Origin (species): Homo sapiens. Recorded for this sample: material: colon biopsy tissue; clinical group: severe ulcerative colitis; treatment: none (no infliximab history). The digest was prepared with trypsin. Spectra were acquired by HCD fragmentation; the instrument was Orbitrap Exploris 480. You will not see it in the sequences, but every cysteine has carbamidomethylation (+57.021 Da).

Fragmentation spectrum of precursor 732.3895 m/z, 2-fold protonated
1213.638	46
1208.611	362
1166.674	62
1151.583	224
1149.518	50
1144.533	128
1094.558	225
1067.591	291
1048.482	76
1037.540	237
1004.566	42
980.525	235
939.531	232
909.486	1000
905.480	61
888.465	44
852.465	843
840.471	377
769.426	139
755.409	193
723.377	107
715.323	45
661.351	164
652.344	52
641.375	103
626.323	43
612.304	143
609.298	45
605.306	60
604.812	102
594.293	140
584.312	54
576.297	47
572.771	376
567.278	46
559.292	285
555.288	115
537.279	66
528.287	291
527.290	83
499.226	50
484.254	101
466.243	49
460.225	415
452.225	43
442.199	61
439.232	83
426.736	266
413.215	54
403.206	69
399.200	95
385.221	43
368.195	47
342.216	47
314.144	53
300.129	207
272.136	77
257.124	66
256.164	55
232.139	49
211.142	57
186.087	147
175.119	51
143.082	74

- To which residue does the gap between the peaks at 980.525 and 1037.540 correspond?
  Spacing 57.015 -> glycine (G), residue mass 57.021.

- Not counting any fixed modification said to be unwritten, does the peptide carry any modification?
  Negative.

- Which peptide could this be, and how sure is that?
  AALGGGGAGPPVVGGGGGR, probability 99%

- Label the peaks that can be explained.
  [(909.486, "y11"), (852.465, "y10"), (460.225, "y6"), (1208.611, "y16"), (559.292, "y7"), (426.736, "y10^2"), (1037.540, "y13"), (980.525, "y12"), (1094.558, "y14"), (1151.583, "y15"), (755.409, "y9"), (661.351, "y17^2"), (186.087, "GGA internal"), (612.304, "b9"), (594.293, "b9-H2O"), (555.288, "b8"), (723.377, "parent-H2O^2"), (604.812, "y16^2"), (484.254, "b7"), (527.290, "a8"), (272.136, "y3-NH3"), (143.082, "b2"), (403.206, "y5"), (537.279, "b8-H2O"), (905.480, "b12"), (256.164, "b3"), (584.312, "a9"), (175.119, "y1"), (232.139, "y2"), (466.243, "b7-H2O"), (576.297, "y15^2")]

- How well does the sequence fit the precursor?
  The calculated m/z comes out at 732.3893, for an error of +0.3 ppm.